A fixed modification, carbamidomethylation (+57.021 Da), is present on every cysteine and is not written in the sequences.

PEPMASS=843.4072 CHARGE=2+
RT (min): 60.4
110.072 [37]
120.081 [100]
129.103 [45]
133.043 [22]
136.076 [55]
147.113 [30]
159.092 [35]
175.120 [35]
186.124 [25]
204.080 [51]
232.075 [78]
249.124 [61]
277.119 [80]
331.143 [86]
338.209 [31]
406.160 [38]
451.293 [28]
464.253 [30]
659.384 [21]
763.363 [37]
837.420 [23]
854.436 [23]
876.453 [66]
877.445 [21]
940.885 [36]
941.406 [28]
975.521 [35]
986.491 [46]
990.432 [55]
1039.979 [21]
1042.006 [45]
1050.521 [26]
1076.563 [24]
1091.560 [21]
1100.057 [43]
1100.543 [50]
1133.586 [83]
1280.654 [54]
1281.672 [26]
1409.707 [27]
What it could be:
1) FEEFGTVLECDIVK, probability 0.99
Modifications: only the fixed ones
Formula: C76H116N16O25S
Monoisotopic mass: 1684.8018 Da
Explained peaks: 120.08 [imm. F]; 129.10 [y1-H2O]; 133.04 [imm. C(cam)]; 147.11 [y1]; 249.12 [a2]; 277.12 [b2]; 406.16 [b3]; 763.36 [y6]; 876.45 [y7]; 975.52 [y8]; 1076.56 [y9]; 1133.59 [y10]; 1280.65 [y11]; 1409.71 [y12]

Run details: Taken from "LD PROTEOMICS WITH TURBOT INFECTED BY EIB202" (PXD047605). Sample source (organism): Scophthalmus maximus. Conditions of this sample: material: liver lipid droplets; time: 48 hours post-injection; treatment: PBS injection (control). Peptides were generated by digestion with trypsin. Instrument and fragmentation method: Q Exactive HF, HCD.